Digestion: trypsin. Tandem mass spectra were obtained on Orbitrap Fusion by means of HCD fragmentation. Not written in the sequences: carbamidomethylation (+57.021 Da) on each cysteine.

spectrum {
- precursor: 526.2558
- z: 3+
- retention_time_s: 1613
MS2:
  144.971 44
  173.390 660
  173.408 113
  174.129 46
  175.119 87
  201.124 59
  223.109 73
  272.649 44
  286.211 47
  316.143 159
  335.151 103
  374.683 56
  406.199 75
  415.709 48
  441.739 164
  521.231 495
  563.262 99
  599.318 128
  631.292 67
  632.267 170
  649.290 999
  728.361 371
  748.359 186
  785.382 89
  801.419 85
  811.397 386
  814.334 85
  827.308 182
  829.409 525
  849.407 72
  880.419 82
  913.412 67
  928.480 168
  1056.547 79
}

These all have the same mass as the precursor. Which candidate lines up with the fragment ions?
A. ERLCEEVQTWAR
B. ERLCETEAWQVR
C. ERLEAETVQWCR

Chosen: C (ERLEAETVQWCR).

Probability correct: 99%
Matched peaks: 649.290 [y4], 829.409 [b7], 521.231 [y3], 811.397 [b7-H2O], 728.361 [b6], 748.359 [y5], 632.267 [y4-NH3], 928.480 [b8], 599.318 [b5], 335.151 [y2], 175.119 [y1], 801.419 [a7], 406.199 [b7-H2O^2+], 849.407 [y6], 201.124 [TV internal], 374.683 [y5^2+]